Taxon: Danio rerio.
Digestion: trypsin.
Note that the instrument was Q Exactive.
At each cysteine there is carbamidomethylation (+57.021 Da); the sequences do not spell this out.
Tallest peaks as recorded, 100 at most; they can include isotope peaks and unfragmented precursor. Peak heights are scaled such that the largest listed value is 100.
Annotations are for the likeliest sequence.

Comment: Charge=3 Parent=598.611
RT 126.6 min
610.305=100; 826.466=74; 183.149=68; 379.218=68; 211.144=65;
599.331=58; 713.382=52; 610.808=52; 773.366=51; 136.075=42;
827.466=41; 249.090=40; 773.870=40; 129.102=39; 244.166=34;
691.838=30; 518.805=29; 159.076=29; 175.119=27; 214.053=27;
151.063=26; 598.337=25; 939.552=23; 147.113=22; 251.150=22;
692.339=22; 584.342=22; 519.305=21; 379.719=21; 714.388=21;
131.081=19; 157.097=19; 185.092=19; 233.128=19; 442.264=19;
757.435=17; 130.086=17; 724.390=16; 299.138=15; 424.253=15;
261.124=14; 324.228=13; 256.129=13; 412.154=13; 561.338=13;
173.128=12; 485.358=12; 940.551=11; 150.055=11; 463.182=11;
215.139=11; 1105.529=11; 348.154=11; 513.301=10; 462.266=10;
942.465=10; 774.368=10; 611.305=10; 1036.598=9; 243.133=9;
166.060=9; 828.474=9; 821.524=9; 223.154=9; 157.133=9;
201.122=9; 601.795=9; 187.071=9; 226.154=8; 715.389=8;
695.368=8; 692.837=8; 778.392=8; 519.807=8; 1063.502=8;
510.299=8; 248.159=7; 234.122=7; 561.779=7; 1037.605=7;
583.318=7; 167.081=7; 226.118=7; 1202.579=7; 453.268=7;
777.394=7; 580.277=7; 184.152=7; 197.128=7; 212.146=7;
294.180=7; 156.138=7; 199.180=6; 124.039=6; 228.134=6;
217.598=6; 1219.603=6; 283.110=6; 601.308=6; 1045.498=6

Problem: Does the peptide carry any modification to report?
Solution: Yes, the peptide bears oxidation on M2.

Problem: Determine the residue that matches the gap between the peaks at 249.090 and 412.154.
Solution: A difference of 163.064 is observed; it matches tyrosine (Y), residue mass 163.063.

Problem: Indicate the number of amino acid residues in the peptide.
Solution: Its length is 14 residues.

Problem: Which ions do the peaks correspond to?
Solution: 136.08 (imm(Y)), 175.12 (y1), 185.09 (b2-CH4SO), 249.09 (b2), 348.15 (b3-CH4SO), 379.22 (y6++), 379.72 (y6++ isotope), 412.15 (b3), 463.18 (int(PYSD)), 561.78 (y9++), 601.80 (y10-NH3++), 610.31 (y10++), 610.81 (y10++ isotope), 611.31 (y10++ 2nd isotope), 691.84 (y11++), 692.34 (y11++ isotope), 692.84 (y11++ 2nd isotope), 757.44 (y6), 773.37 (y12++), 773.87 (y12++ isotope), 774.37 (y12++ 2nd isotope), 942.47 (y8-NH3), 1105.53 (y9-NH3), 1202.58 (y10-NH3), 1219.60 (y10)

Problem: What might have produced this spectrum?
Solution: TM[+15.9949]YYPYSDSPELRR - 0.99

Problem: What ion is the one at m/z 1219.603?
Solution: At m/z 1219.603: y10, corresponding to the last 10 residues (PYSDSPELRR), charge 1+.

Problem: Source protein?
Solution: Nebulin isoform X1 (neb, A0AC58GGB3), residues 192 to 205.